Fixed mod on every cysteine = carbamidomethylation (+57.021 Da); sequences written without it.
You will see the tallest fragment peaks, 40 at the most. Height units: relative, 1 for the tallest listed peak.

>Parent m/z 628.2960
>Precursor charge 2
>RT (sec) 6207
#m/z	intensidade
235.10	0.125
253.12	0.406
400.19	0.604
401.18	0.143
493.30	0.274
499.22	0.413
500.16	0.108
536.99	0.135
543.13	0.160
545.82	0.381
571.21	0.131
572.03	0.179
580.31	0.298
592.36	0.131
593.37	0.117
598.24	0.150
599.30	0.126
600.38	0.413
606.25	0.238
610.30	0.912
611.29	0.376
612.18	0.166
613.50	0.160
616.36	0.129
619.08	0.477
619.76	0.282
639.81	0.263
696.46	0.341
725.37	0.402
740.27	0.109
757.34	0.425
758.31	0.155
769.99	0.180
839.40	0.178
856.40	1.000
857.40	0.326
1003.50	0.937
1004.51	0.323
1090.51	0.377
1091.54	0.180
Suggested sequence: ELNADDVVFSF
Match confidence: 99%
Molecular formula: C57H82N12O20
Theoretical neutral mass: 1254.5768 Da
Mass error: +0.5 ppm
Explained intensity: 56%
Bonds covered: 6 of 10
From protein: Dipeptide-binding protein (dppA, P23847)
Residues: 112-122
Organism: Escherichia coli
Observed mass: 1254.577 Da
Labelled peaks: 253.12 is y_2 +SF | 400.19 is y_3 +F | 499.22 is y_4 +V | 598.24 is y_5 +V | 543.13 is b_5 | 757.34 is b_7 +DV | 856.40 is b_8 +V | 1003.50 is b_9 +F | 1090.51 is b_10 +S | 235.10 is y_2-H2O | 580.31 is y_5-H2O | 740.27 is b_7-NH3 | 839.40 is b_8-NH3 | 619.08 is prec-H2O++ | 401.18 is y_3 M+1 | 500.16 is y_4 M+1 | 758.31 is b_7 M+1 | 857.40 is b_8 M+1 | 1004.51 is b_9 M+1 | 1091.54 is b_10 M+1

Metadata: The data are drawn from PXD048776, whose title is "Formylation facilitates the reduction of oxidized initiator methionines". The sample was prepared from Escherichia coli. The study asks how formylation or acetylation of initiator methionines affects their oxidation and their enzymatic reduction by methionine sulfoxide reductases. These two runs appear to be in vitro assays of a formylated MobB N-terminal substrate reduced by MsrA or by MsrB. Recorded for this sample: method: C18 nanoLC, Orbitrap Fusion Lumos, positive mode, DDA CID. Cleavage enzyme: trypsin. Precursors were fragmented using CID. MS2 resolution: low (0.5 m/z tolerance).